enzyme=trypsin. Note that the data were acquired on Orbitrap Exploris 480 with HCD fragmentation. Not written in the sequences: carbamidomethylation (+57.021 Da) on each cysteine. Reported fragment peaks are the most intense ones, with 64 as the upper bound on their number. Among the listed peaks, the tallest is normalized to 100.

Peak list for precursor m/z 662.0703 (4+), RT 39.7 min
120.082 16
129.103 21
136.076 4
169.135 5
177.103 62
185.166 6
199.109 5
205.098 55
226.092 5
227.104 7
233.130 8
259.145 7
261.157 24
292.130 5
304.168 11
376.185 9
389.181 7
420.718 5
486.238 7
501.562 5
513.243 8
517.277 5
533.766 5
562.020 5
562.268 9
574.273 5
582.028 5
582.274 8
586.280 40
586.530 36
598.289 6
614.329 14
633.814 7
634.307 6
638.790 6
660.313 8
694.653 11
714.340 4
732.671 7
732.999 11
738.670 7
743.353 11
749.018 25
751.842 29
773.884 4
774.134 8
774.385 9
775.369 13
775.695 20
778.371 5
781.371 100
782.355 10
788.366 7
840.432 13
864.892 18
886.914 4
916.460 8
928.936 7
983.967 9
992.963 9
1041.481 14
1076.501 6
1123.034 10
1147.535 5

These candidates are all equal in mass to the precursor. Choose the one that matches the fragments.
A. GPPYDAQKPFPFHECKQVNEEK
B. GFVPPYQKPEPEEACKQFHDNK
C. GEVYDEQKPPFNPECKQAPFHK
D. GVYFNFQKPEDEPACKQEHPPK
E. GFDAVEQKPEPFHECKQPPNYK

B; GFVPPYQKPEPEEACKQFHDNK.

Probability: 99%
Fragment matches:
* 120.082 = immonium F
* 129.103 = y1-H2O
* 136.076 = immonium Y
* 177.103 = a2
* 199.109 = PE-CO internal
* 205.098 = b2
* 227.104 = PE internal
* 261.157 = y2
* 292.130 = YQ internal
* 304.168 = b3
* 376.185 = y3
* 389.181 = PYQ internal
* 486.238 = PPYQ internal
* 501.562 = y12+++
* 513.243 = y4
* 517.277 = PYQK internal
* 574.273 = y9++
* 586.280 = y19++++
* 586.530 = y19++++ M+1
* 614.329 = PPYQK internal
* 638.790 = y10++
* 660.313 = y5
* 749.018 = y18+++
* 751.842 = y12++
* 781.371 = y19+++
* 788.366 = y6
* 864.892 = y14++
* 916.460 = y7
* 928.936 = y15++
* 983.967 = y16-H2O++
* 992.963 = y16++
* 1076.501 = y8
* 1123.034 = y18++
* 1147.535 = y9